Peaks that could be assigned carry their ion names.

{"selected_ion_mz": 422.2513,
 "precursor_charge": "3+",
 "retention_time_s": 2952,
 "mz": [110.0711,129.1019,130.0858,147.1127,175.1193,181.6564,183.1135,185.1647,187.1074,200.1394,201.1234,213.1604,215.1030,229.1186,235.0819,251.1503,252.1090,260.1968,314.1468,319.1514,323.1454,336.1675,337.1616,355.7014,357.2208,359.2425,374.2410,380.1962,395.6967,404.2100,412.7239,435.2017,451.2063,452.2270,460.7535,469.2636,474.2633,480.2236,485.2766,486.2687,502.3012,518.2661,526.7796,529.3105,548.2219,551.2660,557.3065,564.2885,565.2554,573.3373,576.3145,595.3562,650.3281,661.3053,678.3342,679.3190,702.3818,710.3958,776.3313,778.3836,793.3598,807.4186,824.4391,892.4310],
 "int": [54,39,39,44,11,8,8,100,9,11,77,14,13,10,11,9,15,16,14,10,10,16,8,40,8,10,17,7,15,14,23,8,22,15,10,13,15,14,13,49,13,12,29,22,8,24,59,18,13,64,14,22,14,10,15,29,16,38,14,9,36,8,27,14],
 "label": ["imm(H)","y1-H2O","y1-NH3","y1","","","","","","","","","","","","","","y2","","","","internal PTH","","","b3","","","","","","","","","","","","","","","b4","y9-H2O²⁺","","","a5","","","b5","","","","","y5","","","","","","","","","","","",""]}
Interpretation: SRIEALPTHIK
Confidence: 99%
Next best: n/a
Mods: none
Monoisotopic mass: 1263.7299 Da
Cleavages seen: 6 of 10
Source protein: Acetylglutamate kinase (argB, P9WQ01)
Protein's organism: Mycobacterium tuberculosis
Order not shown by the fragments: S1-I3, P7-H9
Likely co-fragmented peptide: LVDLNHAQNIK/3 at m/z 422.24, with b2 = 213.1604, y3 = 374.2410, y5 = 573.3373, y6 = 710.3958, y7 = 824.4391

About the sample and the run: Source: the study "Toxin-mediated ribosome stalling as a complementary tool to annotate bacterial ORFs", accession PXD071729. Derived from Mycobacterium tuberculosis H37Rv. Cleaved with trypsin. MS used: Orbitrap Eclipse.